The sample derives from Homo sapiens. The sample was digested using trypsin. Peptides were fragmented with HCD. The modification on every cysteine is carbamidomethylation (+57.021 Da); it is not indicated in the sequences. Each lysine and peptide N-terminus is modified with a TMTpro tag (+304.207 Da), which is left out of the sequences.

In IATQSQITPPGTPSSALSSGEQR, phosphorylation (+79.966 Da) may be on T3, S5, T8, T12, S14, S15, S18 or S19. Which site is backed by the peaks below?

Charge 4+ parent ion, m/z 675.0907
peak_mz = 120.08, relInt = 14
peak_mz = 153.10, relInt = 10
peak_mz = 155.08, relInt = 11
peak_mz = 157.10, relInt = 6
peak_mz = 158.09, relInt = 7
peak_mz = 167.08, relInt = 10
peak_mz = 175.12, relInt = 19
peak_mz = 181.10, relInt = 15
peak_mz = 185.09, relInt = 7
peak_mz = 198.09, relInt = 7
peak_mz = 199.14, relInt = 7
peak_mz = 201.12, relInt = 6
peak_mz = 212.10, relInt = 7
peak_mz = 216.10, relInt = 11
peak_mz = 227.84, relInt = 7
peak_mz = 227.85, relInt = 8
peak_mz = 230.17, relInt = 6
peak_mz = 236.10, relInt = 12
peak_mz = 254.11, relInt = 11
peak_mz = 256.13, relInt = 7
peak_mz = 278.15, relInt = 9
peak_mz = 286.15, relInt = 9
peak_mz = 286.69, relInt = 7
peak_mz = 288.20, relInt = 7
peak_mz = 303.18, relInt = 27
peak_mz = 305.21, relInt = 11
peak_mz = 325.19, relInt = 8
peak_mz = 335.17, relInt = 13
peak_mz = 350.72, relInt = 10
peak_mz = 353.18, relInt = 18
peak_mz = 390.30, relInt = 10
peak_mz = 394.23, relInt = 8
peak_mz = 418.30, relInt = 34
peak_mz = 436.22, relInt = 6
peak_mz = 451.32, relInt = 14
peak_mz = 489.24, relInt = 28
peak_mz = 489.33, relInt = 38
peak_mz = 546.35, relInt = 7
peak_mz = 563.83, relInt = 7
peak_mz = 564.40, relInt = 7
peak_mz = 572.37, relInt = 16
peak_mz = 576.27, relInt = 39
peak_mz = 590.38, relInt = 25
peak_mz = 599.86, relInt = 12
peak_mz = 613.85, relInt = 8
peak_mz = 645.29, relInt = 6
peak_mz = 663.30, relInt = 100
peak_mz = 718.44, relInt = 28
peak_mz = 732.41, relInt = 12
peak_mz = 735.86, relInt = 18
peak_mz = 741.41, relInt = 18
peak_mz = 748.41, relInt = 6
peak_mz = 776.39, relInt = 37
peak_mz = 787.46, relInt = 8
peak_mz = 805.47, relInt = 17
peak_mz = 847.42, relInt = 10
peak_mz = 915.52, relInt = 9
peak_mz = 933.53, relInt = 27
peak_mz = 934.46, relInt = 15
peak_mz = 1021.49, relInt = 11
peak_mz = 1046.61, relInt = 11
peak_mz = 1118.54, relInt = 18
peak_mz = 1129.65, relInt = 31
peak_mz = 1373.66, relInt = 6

T8 carries the modification: IATQSQIT(+79.97)PPGTPSSALSSGEQR. The evidence from b5 at 805.47, b6 at 933.53 and b7 at 1046.61 fits T8 and not S5. Ion(s) y15²⁺ at 735.86 and y14 at 1373.66: match for T8, no match for T12. The fragment evidence, b3 at 590.38, b4 at 718.44 and b6 at 933.53, agrees with T8 but not with T3.

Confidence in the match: 0.99
Identified fragments: 663.30 y6, 576.27 y5, 489.33 b2, 776.39 y7, 418.30 b1, 1129.65 b8-H3PO4, 718.44 b4, 489.24 y4, 933.53 b6, 303.18 y2, 590.38 b3, 175.12 y1, 735.86 y15²⁺, 1118.54 y11, 353.18 int. PPGT, 805.47 b5, 572.37 b3-H2O, 934.46 y9, 305.21 intact tag, 155.08 int. PG, 216.10 int. QS, 1021.49 y10, 1046.61 b7, 847.42 y8, 167.08 int. PS-H2O, 390.30 a1, 915.52 b6-H2O, 286.15 y2-NH3, 787.46 b5-H2O, 185.09 int. PS, 158.09 y1-NH3, 198.09 int. QS-H2O, 256.13 int. PGT, 157.10 int. PS-CO, 201.12 int. LS, 1373.66 y14, 645.29 y6-H2O